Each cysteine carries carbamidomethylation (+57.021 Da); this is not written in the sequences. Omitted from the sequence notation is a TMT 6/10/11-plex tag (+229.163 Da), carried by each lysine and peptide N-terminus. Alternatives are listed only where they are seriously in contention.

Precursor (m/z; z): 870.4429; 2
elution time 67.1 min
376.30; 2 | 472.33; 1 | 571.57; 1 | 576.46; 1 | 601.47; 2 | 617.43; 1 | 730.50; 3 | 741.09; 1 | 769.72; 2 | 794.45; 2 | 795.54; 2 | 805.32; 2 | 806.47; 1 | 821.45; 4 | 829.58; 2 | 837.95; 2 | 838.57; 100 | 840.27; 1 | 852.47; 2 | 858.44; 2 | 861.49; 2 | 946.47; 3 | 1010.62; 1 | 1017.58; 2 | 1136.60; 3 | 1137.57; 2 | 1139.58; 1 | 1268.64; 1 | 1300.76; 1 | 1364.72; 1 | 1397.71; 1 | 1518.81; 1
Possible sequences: {"IEEESEAM[Oxidation]AEK": "90%"}
Modified residues: oxidation on M8 | Theoretical neutral mass: 1738.8701 Da | Backbone bonds with an ion: 6 of 10 | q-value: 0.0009 | Protein match: Vacuolar protein sorting-associated protein 37C (Vps37c, Q8R105) | Residues: 111-121
Fragment assignments: 376.30 = y1, 472.33 = b2, 601.47 = b3, 730.50 = b4, 794.45 = y5, 861.49 = precursor-H2O²⁺, 946.47 = b6, 1017.58 = b7, 1136.60 = a8

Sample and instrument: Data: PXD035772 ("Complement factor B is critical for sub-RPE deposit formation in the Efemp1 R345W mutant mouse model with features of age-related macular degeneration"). The sample originates from Mus musculus. Proteins were subjected to digestion with trypsin. MS2 spectra: CID, acquired on Orbitrap Fusion Lumos. Expect fragment mass errors of up to 0.5 m/z.